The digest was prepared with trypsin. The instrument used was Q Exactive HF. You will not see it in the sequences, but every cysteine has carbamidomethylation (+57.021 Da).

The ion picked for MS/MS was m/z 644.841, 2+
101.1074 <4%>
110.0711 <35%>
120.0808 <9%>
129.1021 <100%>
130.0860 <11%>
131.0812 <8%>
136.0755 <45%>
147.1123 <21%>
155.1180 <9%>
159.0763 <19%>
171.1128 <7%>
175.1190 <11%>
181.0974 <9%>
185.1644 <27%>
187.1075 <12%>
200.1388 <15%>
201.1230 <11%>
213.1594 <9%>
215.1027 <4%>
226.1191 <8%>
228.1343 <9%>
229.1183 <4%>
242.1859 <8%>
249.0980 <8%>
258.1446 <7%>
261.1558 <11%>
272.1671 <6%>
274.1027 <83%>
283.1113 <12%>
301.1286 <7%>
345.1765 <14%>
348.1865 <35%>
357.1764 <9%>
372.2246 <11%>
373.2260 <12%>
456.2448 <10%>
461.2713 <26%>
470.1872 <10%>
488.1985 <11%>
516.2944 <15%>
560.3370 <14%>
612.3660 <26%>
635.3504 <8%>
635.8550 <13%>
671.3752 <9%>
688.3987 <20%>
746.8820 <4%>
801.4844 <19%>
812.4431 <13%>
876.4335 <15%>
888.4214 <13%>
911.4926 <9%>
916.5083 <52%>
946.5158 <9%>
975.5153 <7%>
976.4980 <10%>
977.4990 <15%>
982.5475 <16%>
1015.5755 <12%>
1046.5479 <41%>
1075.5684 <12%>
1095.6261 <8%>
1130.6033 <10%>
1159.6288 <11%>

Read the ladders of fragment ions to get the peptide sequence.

In neutral form, the 2+ precursor at m/z 644.841 has a mass of 1287.667 Da.

y ladder, starting at 19.018 for water plus a proton, read from the C-terminus:
y1 147.1123: +128.0945 = K
y2 261.1558: +114.0435 = N
y3 348.1865: +87.0307 = S
y4 461.2713: +113.0848 = L/I
y5 560.3370: +99.0657 = V
y6 688.3987: +128.0617 = Q
y7 801.4844: +113.0857 = L/I
y8 916.5083: +115.0239 = D
y9 1015.5755: +99.0672 = V
y10 1130.6033: +115.0278 = D
Between the last y ion and the whole peptide (MH+): 158.07 = a mass that would fit A + S, or G + T

b series, read from the N-terminus, starting from a proton (1.007):
b2 159.0763: +158.0690 = a mass that would fit A + S, or G + T
b3 274.1027: +115.0264 = D
b5 488.1985: +214.0958 = a mass that would fit D + V

Sequence with mass gaps: (158.0690 Da)DVDLQVLSNK. L stands for leucine or isoleucine, which have the same mass.

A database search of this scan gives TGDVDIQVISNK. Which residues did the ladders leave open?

158.0690 = TG (calculated 158.069)
The whole peptide comes to 1287.667 Da, against 1287.667 measured.

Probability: 99%
Ion assignments: Imm-K at 101.1074, y1-H2O at 129.1021, y1-NH3 at 130.0860, a2 at 131.0812, y1 at 147.1123, b2 at 159.0763, y2 at 261.1558, b3 at 274.1027, y3 at 348.1865, internal-DIQ at 357.1764, internal-VDIQ at 456.2448, y4 at 461.2713, b5-H2O at 470.1872, b5 at 488.1985, y5 at 560.3370, y6-NH3 at 671.3752, y6 at 688.3987, y7 at 801.4844, y8 at 916.5083, y9 at 1015.5755, y10 at 1130.6033
Likely co-fragmented peptide: KLAVNM[+15.9949]VPFPR, 2+, precursor 644.37. Ions: y1 at 175.1190, b2 at 242.1859, y4 at 516.2944, y7 at 876.4335, y9 at 1046.5479, y10 at 1159.6288